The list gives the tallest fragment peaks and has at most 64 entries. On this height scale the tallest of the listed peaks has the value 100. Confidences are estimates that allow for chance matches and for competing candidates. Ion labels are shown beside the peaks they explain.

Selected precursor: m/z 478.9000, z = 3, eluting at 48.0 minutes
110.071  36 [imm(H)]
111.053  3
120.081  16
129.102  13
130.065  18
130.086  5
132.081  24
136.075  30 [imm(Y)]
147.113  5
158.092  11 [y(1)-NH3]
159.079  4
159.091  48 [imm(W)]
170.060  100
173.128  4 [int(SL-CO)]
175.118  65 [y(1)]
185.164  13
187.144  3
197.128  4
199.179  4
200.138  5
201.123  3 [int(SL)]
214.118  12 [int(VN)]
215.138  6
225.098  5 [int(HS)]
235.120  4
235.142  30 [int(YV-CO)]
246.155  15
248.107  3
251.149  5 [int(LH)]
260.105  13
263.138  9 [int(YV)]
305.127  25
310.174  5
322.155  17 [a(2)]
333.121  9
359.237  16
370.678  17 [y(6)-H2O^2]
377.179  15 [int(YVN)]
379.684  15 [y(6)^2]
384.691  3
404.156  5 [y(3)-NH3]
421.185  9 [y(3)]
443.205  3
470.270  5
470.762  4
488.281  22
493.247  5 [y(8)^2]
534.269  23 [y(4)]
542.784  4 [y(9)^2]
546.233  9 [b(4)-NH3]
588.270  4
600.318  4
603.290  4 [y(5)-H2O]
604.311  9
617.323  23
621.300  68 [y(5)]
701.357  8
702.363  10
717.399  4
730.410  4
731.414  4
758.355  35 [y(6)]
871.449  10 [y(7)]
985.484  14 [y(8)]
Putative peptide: WYVNLHSLMDR picked at isotope +1
Reliability: 90%
Elemental formula: C65H96N18O17S | Monoisotopic mass: 1432.6922 Da | Intensity explained: 55% | Source protein: Endonuclease domain-containing 1 protein (ENDOD1, O94919) | Residues the ladder does not order: W1-Y2, M9-D10

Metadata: Source organism: Homo sapiens. Peptides were generated by digestion with trypsin. Tandem mass spectra were obtained by HCD.